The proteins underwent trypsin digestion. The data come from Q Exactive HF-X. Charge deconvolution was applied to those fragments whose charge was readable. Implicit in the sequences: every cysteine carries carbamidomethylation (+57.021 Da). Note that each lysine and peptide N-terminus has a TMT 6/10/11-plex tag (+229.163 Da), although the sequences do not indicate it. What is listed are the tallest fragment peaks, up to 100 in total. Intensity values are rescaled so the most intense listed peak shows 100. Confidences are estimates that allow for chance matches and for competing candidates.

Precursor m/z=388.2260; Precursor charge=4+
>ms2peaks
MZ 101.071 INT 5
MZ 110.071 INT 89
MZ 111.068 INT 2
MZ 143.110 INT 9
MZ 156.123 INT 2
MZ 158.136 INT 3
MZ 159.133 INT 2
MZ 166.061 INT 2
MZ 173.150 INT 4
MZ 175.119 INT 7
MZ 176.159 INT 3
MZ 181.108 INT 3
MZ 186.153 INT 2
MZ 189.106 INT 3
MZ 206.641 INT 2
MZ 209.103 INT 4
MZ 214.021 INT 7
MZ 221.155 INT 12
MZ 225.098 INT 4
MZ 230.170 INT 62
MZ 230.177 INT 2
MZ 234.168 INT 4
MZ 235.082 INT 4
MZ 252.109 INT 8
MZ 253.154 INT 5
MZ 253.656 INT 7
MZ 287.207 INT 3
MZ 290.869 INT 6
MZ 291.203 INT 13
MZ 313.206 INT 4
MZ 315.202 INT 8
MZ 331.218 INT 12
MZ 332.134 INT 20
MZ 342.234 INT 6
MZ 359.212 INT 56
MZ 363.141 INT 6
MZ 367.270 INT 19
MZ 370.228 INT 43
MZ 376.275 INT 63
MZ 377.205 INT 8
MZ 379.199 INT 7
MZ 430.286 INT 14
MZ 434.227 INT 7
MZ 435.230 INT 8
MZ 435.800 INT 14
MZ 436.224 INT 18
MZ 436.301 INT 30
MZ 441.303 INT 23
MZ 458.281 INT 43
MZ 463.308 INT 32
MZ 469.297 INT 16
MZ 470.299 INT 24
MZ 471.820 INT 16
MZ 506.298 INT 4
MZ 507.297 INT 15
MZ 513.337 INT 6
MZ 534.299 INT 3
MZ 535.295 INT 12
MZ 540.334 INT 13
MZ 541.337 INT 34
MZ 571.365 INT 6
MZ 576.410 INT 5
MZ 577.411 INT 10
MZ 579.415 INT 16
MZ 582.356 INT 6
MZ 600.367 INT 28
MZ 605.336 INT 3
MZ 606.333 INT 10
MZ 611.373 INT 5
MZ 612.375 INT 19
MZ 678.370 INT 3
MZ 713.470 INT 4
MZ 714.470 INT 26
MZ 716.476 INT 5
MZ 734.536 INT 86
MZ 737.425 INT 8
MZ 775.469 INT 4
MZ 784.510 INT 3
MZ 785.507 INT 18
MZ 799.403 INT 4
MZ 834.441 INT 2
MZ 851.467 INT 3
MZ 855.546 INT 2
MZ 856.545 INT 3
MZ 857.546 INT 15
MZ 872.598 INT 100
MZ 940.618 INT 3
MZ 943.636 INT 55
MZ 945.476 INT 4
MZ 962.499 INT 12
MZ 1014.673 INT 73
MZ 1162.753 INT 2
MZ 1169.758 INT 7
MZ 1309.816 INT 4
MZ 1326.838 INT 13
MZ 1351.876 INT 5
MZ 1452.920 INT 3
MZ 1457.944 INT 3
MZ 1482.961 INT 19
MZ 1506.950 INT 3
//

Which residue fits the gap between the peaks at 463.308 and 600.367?
Peak-to-peak difference 137.059; matches histidine (H), residue mass 137.059.

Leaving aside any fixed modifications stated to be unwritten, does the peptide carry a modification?
No, none to report.

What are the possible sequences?
EVLQNHHSK - 99%

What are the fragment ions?
imm Q = 101.071 | imm H = 110.071 | cleaved tag = 230.170 | a1 = 331.218 | b1 = 359.212 | y1 = 376.275 | a2 = 430.286 | b2 = 458.281 | y2 = 463.308 | b7-H2O^2+ = 535.295 | b3 = 571.365 | y3-H2O = 582.356 | y3 = 600.367 | y4 = 737.425 | y5-NH3 = 834.441 | y5 = 851.467 | y6-NH3 = 962.499